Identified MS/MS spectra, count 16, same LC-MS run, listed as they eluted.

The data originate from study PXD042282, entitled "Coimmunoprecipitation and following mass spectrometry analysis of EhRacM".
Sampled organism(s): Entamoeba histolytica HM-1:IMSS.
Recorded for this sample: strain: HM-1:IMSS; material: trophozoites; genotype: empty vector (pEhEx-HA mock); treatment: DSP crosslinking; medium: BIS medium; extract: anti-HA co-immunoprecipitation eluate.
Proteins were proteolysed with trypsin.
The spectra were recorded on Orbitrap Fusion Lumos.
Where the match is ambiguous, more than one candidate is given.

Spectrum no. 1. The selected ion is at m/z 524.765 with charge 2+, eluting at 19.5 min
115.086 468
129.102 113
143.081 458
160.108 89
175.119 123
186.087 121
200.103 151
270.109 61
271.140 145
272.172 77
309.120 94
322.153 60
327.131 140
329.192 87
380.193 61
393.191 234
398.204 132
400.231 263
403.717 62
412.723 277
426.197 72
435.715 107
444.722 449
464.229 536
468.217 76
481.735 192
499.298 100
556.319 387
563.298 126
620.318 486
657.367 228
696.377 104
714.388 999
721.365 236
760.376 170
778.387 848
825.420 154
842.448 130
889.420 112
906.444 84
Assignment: AAQGTGVAAM(ox)R - 99%
Modified residues: oxidation on M10
Calculated monoisotopic mass: 1047.5131 Da
Neutral mass: 1047.515 Da
Fragment matches:
- 175.119: y1
- 322.153: y2
- 393.191: y3
- 464.229: y4
- 563.298: y5
- 620.318: y6
- 721.365: y7
- 778.387: y8
- 906.444: y9
- 143.081: b2
- 271.140: b3
- 329.192: y3-CH4SO
- 400.231: y4-CH4SO
- 499.298: y5-CH4SO
- 556.319: y6-CH4SO
- 657.367: y7-CH4SO
- 714.388: y8-CH4SO
- 760.376: y8-H2O
- 842.448: y9-CH4SO
- 889.420: y9-NH3
- 444.722: y9-H2O++
- 468.217: b6-H2O
- 115.086: a2
- 186.087: internal QG
- 200.103: internal AQ

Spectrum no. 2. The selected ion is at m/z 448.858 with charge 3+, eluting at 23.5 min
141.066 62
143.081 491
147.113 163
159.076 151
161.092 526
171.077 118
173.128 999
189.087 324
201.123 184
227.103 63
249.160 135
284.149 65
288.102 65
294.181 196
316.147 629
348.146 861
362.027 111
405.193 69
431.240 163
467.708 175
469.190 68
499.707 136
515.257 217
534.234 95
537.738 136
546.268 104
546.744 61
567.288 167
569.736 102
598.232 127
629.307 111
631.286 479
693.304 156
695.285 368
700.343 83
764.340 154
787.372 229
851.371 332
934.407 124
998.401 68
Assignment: STGTM(ox)SAM(ox)DHFK - 99%
Modified residues: oxidation on M5 and oxidation on M8
Calculated monoisotopic mass: 1343.5486 Da
Neutral mass: 1343.552 Da
Fragment matches:
- 147.113: y1
- 294.181: y2
- 431.240: y3
- 546.268: y4
- 693.304: y5
- 764.340: y6
- 851.371: y7
- 998.401: y8
- 499.707: y8++
- 189.087: b2
- 629.307: y5-CH4SO
- 700.343: y6-CH4SO
- 787.372: y7-CH4SO
- 934.407: y8-CH4SO
- 467.708: y8-CH4SO++
- 569.736: y10-H2O++
- 171.077: b2-H2O
- 161.092: a2

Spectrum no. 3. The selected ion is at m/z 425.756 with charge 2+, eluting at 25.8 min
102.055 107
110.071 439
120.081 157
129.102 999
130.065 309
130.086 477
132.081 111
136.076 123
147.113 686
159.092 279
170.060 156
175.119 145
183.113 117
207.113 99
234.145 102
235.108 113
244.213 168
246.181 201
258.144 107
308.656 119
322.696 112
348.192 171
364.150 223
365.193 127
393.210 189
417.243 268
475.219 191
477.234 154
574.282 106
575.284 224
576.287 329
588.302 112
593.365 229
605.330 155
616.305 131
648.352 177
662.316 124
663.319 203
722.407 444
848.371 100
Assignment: KEAYLVK - 99%
Modified residues: none
Calculated monoisotopic mass: 849.4960 Da
Neutral mass: 849.497 Da
Fragment matches:
- 147.113: y1
- 246.181: y2
- 593.365: y5
- 722.407: y6
- 258.144: b2
- 605.330: b5
- 129.102: y1-H2O
- 130.086: y1-NH3
- 475.219: b4-NH3
- 588.302: b5-NH3
- 417.243: precursor-NH3++
- 348.192: internal AYL
- 364.150: internal EAY
- 477.234: internal EAYL
- 102.055: Imm-E
- 136.076: Imm-Y

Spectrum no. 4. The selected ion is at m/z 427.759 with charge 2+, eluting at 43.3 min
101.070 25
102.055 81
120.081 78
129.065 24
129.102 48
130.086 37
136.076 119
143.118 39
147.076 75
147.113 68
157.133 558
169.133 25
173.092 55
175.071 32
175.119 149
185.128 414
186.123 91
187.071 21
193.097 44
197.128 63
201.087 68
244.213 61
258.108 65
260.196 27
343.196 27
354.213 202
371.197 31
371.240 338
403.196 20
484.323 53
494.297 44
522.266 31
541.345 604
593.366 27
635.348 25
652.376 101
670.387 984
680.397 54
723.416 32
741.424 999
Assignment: IAEGLPVR - 99%
Modified residues: none
Calculated monoisotopic mass: 853.5022 Da
Neutral mass: 853.503 Da
Fragment matches:
- 175.119: y1
- 371.240: y3
- 484.323: y4
- 541.345: y5
- 670.387: y6
- 741.424: y7
- 185.128: b2
- 371.197: b4
- 680.397: b7
- 354.213: y3-NH3
- 652.376: y6-H2O
- 723.416: y7-H2O
- 157.133: a2
- 343.196: a4
- 169.133: internal PV-CO
- 173.092: internal AE-CO
- 187.071: internal EG
- 197.128: internal PV
- 201.087: internal AE
- 258.108: internal AEG
- 102.055: Imm-E

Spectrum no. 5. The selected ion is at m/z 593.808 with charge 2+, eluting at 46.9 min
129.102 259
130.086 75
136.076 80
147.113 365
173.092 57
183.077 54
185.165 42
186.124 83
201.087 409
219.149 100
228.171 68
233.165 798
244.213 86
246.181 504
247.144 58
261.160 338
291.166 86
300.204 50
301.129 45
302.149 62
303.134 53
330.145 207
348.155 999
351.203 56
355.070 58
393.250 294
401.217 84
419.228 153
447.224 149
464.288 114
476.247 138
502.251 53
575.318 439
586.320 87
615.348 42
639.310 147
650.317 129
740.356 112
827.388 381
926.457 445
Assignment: FIVSTYGQSGK - 99%
Modified residues: none
Calculated monoisotopic mass: 1185.6030 Da
Neutral mass: 1185.601 Da
Fragment matches:
- 147.113: y1
- 291.166: y3
- 419.228: y4
- 476.247: y5
- 639.310: y6
- 740.356: y7
- 827.388: y8
- 926.457: y9
- 261.160: b2
- 129.102: y1-H2O
- 130.086: y1-NH3
- 186.124: y2-H2O
- 401.217: y4-H2O
- 233.165: a2
- 136.076: Imm-Y

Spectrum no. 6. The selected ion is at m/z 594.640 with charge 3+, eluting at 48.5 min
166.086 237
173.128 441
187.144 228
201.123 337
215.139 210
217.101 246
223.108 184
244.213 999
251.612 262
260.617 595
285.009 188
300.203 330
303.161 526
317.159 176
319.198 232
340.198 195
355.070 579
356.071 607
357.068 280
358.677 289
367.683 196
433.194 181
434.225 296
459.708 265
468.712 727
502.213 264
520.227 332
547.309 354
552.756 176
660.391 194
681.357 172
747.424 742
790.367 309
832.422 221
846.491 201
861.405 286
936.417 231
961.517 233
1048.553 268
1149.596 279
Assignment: HSAHSITSDVSLIDTAK - 99%
Modified residues: none
Calculated monoisotopic mass: 1780.8955 Da
Neutral mass: 1780.898 Da
Fragment matches:
- 319.198: y3
- 434.225: y4
- 547.309: y5
- 660.391: y6
- 747.424: y7
- 846.491: y8
- 961.517: y9
- 1048.553: y10
- 1149.596: y11
- 433.194: b4
- 217.101: b4++
- 520.227: b5
- 260.617: b5++
- 317.159: b6++
- 367.683: b7++
- 936.417: b9
- 468.712: b9++
- 201.123: y2-NH3
- 502.213: b5-H2O
- 251.612: b5-H2O++
- 358.677: b7-H2O++
- 459.708: b9-H2O++
- 552.756: b11-H2O++
- 187.144: internal IT-CO
- 215.139: internal IT

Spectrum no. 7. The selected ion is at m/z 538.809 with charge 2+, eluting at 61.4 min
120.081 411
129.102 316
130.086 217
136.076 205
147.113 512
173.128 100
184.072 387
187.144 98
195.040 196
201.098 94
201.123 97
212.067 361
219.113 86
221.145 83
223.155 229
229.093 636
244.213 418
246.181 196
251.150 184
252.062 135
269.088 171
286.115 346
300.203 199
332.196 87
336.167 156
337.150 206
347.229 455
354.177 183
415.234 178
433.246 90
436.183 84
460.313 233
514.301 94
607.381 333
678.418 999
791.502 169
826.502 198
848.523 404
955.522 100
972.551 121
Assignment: NNGIAFITVK - 99%
Modified residues: none
Calculated monoisotopic mass: 1075.6026 Da
Neutral mass: 1075.603 Da
Fragment matches:
- 147.113: y1
- 246.181: y2
- 347.229: y3
- 460.313: y4
- 607.381: y5
- 678.418: y6
- 791.502: y7
- 848.523: y8
- 229.093: b2
- 286.115: b3
- 129.102: y1-H2O
- 130.086: y1-NH3
- 212.067: b2-NH3
- 269.088: b3-NH3
- 201.098: a2
- 173.128: internal TV-CO
- 201.123: internal TV
- 219.113: internal AF
- 332.196: internal IAF
- 433.246: internal AFIT
- 120.081: Imm-F

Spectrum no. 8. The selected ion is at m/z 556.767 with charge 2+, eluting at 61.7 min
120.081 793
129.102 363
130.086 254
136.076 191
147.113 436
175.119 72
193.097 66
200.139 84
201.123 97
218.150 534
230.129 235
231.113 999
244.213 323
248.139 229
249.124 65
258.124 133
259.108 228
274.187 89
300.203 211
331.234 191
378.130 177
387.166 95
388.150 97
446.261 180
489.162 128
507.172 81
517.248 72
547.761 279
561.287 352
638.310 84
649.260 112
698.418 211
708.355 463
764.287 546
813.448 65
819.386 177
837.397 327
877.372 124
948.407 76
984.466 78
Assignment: QFEFDDIAK - 99%
Modified residues: none
Calculated monoisotopic mass: 1111.5186 Da
Neutral mass: 1111.519 Da
Fragment matches:
- 147.113: y1
- 218.150: y2
- 331.234: y3
- 446.261: y4
- 561.287: y5
- 708.355: y6
- 837.397: y7
- 984.466: y8
- 129.102: y1-H2O
- 130.086: y1-NH3
- 200.139: y2-H2O
- 201.123: y2-NH3
- 819.386: y7-H2O
- 258.124: b2-H2O
- 259.108: b2-NH3
- 387.166: b3-H2O
- 388.150: b3-NH3
- 649.260: b5-H2O
- 764.287: b6-H2O
- 877.372: b7-H2O
- 948.407: b8-H2O
- 248.139: a2
- 547.761: precursor-H2O++
- 378.130: internal FDD
- 507.172: internal EFDD
- 120.081: Imm-F

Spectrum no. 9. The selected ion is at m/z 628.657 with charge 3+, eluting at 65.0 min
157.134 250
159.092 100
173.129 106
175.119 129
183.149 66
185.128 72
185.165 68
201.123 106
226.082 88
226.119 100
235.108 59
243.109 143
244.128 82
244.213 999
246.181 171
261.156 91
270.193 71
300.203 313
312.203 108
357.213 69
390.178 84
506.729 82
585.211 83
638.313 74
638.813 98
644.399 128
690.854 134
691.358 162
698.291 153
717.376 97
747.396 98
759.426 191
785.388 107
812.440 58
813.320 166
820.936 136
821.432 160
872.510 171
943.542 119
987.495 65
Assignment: M(ox)NHDAIDKALDGLVEVK - 99%
Modified residues: oxidation on M1
Calculated monoisotopic mass: 1882.9459 Da
Neutral mass: 1882.949 Da
Fragment matches:
- 246.181: y2
- 644.399: y6
- 759.426: y7
- 872.510: y8
- 943.542: y9
- 585.211: b5
- 698.291: b6
- 813.320: b7
- 506.729: b9++
- 357.213: y3-H2O

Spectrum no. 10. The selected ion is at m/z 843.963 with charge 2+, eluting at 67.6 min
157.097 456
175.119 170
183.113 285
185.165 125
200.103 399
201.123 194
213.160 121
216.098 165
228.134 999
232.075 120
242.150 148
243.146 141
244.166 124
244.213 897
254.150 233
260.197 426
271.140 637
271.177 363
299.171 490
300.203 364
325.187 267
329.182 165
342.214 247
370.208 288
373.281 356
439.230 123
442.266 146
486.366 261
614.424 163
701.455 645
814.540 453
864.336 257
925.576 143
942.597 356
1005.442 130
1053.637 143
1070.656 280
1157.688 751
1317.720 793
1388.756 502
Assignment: VGAAAC(cam)SQQLSQLLIK - 99%
Modified residues: carbamidomethylation on C6
Calculated monoisotopic mass: 1685.9134 Da
Neutral mass: 1685.911 Da
Fragment matches:
- 260.197: y2
- 373.281: y3
- 486.366: y4
- 614.424: y5
- 701.455: y6
- 814.540: y7
- 942.597: y8
- 1070.656: y9
- 1157.688: y10
- 1317.720: y11
- 1388.756: y12
- 157.097: b2
- 228.134: b3
- 299.171: b4
- 370.208: b5
- 925.576: y8-NH3
- 1053.637: y9-NH3
- 271.177: a4
- 342.214: a5
- 183.113: internal LS-H2O
- 200.103: internal GAA
- 201.123: internal LS
- 216.098: internal SQ
- 232.075: internal AC(cam)
- 242.150: internal QL
- 271.140: internal GAAA
- 329.182: internal QLS
- 442.266: internal LSQL

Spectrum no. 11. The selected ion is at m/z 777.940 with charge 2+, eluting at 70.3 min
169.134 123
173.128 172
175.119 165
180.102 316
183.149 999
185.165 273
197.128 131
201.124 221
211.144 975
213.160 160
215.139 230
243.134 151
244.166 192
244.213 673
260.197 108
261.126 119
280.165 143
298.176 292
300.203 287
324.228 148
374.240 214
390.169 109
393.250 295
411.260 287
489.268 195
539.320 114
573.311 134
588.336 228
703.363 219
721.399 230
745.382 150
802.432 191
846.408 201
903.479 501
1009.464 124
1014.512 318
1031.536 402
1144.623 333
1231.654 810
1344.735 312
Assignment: LPISLQTVDVDNIK - 99%
Modified residues: none
Calculated monoisotopic mass: 1553.8665 Da
Neutral mass: 1553.865 Da
Fragment matches:
- 260.197: y2
- 374.240: y3
- 489.268: y4
- 588.336: y5
- 703.363: y6
- 802.432: y7
- 903.479: y8
- 1031.536: y9
- 1144.623: y10
- 1231.654: y11
- 1344.735: y12
- 721.399: y13++
- 211.144: b2
- 324.228: b3
- 411.260: b4
- 1014.512: y9-NH3
- 393.250: b4-H2O
- 183.149: a2
- 173.128: internal IS-CO
- 201.124: internal IS
- 280.165: internal PIS-H2O
- 298.176: internal PIS
- 539.320: internal PISLQ

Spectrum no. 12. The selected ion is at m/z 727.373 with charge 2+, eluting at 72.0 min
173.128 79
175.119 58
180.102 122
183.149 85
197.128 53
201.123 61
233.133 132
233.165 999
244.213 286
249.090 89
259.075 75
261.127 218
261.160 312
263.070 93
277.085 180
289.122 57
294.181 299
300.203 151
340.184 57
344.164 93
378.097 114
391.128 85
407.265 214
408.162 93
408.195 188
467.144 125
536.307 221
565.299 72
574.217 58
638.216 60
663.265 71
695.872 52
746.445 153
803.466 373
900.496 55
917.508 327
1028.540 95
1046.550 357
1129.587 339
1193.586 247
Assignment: FIM(ox)ENGPIELFK - 99%
Modified residues: oxidation on M3
Calculated monoisotopic mass: 1452.7323 Da
Neutral mass: 1452.731 Da
Fragment matches:
- 294.181: y2
- 407.265: y3
- 536.307: y4
- 746.445: y6
- 803.466: y7
- 917.508: y8
- 1046.550: y9
- 1193.586: y10
- 261.160: b2
- 408.195: b3
- 1028.540: y9-H2O
- 1129.587: y10-CH4SO
- 233.165: a2
- 233.133: internal IM(ox)-CO
- 249.090: internal M(ox)E-CO
- 259.075: internal M(ox)E-H2O
- 261.127: internal IM(ox)
- 277.085: internal M(ox)E
- 340.184: internal PIE
- 391.128: internal M(ox)EN

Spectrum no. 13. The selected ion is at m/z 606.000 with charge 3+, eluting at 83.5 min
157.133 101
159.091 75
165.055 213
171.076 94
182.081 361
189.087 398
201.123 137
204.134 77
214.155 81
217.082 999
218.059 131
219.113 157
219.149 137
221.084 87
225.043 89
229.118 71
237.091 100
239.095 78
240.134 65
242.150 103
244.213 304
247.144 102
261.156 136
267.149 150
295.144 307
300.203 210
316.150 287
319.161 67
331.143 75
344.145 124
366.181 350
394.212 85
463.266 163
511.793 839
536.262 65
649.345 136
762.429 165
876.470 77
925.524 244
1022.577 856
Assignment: SEVFFAIPPFGHLINK - 90%
Modified residues: none
Calculated monoisotopic mass: 1814.9719 Da
Neutral mass: 1814.978 Da
Fragment matches:
- 261.156: y2
- 925.524: y8
- 463.266: y8++
- 1022.577: y9
- 511.793: y9++
- 217.082: b2
- 316.150: b3
- 189.087: a2
- 201.123: internal EV-CO
- 219.113: internal FA
- 219.149: internal VF-CO
- 229.118: internal EV
- 247.144: internal VF
- 267.149: internal FF-CO
- 295.144: internal FF
- 366.181: internal FFA
- 394.212: internal VFF
- 536.262: internal PPFGH
- 649.345: internal PPFGHL

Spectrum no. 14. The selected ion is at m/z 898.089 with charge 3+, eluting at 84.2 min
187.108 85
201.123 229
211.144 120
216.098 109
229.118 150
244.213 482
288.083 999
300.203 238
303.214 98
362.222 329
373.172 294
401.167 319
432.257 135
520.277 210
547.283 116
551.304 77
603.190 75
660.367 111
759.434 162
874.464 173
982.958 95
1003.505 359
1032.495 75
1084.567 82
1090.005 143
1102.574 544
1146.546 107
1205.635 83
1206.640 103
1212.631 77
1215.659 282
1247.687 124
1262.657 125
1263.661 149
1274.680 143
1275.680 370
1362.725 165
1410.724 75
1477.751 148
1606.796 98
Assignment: DGDIIDVNDEEDFIVEDVIDEKR - 99%
Modified residues: none
Calculated monoisotopic mass: 2691.2399 Da
Neutral mass: 2691.245 Da
Fragment matches:
- 303.214: y2
- 432.257: y3
- 547.283: y4
- 660.367: y5
- 759.434: y6
- 874.464: y7
- 1003.505: y8
- 1102.574: y9
- 1215.659: y10
- 1362.725: y11
- 1477.751: y12
- 1606.796: y13
- 982.958: y16++
- 1032.495: y17++
- 1090.005: y18++
- 1146.546: y19++
- 288.083: b3
- 401.167: b4
- 1084.567: y9-H2O
- 373.172: a4
- 201.123: internal DI-CO
- 229.118: internal DI

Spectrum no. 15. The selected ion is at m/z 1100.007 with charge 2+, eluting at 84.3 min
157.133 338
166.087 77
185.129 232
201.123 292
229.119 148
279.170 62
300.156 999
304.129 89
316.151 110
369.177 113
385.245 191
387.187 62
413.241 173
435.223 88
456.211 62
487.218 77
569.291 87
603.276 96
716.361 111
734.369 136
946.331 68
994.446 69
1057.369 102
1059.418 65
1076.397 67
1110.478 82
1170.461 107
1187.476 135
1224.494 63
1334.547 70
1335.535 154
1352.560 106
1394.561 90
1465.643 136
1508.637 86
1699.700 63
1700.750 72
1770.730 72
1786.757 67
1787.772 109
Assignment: AIDISSFIQDDKQDDDNLF - 99%
Modified residues: none
Calculated monoisotopic mass: 2198.0015 Da
Neutral mass: 2197.999 Da
Fragment matches:
- 166.087: y1
- 279.170: y2
- 994.446: y8
- 1224.494: y10
- 1352.560: y11
- 1465.643: y12
- 185.129: b2
- 300.156: b3
- 413.241: b4
- 734.369: b7
- 1334.547: y11-H2O
- 1335.535: y11-NH3
- 569.291: b6-H2O
- 716.361: b7-H2O
- 157.133: a2
- 385.245: a4
- 201.123: internal IS
- 229.119: internal ID
- 316.151: internal DIS
- 435.223: internal ISSF
- 487.218: internal QDDK

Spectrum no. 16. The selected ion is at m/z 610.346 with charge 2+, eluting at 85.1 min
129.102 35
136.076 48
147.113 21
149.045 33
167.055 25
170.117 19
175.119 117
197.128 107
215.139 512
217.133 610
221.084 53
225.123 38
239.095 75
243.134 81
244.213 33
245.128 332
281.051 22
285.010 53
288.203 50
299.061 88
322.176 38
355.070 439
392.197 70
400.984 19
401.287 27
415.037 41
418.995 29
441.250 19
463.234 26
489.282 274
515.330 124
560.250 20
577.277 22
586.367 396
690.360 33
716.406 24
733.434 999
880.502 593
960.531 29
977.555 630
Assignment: ELPFFANIIR - 99%
Modified residues: none
Calculated monoisotopic mass: 1218.6761 Da
Neutral mass: 1218.677 Da
Fragment matches:
- 175.119: y1
- 288.203: y2
- 401.287: y3
- 515.330: y4
- 586.367: y5
- 733.434: y6
- 880.502: y7
- 977.555: y8
- 489.282: y8++
- 243.134: b2
- 716.406: y6-NH3
- 960.531: y8-NH3
- 225.123: b2-H2O
- 322.176: b3-H2O
- 215.139: a2
- 217.133: internal PF-CO
- 245.128: internal PF
- 392.197: internal PFF
- 463.234: internal PFFA
- 577.277: internal PFFAN
- 690.360: internal PFFANI